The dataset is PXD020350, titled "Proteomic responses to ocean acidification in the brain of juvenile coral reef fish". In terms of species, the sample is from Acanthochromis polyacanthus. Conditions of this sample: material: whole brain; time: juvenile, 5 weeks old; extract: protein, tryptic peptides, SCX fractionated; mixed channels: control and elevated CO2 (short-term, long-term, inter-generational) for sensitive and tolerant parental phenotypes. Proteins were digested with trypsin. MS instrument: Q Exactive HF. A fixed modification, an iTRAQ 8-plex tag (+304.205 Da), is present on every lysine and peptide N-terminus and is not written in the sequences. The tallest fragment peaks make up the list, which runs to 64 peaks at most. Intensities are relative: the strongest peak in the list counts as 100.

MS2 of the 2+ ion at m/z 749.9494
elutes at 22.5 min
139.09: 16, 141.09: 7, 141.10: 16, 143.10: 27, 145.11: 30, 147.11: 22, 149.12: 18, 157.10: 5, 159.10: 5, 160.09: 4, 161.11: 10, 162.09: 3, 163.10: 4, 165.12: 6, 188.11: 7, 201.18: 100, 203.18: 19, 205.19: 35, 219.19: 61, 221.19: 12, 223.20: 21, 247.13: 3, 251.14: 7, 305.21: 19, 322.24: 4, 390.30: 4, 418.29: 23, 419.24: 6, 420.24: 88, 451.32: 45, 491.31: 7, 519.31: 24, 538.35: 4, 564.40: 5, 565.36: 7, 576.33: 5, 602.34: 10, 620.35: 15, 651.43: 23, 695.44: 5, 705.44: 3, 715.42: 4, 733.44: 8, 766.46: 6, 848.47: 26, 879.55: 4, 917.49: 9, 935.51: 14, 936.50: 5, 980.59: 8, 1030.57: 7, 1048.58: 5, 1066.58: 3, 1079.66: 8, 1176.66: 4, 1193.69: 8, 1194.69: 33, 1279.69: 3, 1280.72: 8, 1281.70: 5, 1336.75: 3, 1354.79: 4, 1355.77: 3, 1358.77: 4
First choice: DVTLDSIK
Estimated confidence: 99%
Next best: none
Mods: only the fixed ones
Formula: C52[13C]14H115N15[15N]2O21
Calculated monoisotopic mass: 1497.8864 Da
Error: -1.4 ppm
Matched intensity: 35%
Bond coverage: 7 of 7
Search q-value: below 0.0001
Precursor neutral mass: 1497.884 Da
Assignments: 305.21 whole tag, 420.24 b1, 451.32 y1, 491.31 a2, 519.31 b2, 564.40 y2, 602.34 b3-H2O, 620.35 b3, 651.43 y3, 715.42 b4-H2O, 733.44 b4, 766.46 y4, 848.47 b5, 879.55 y5, 917.49 b6-H2O, 980.59 y6, 1030.57 b7-H2O, 1048.58 b7, 1079.66 y7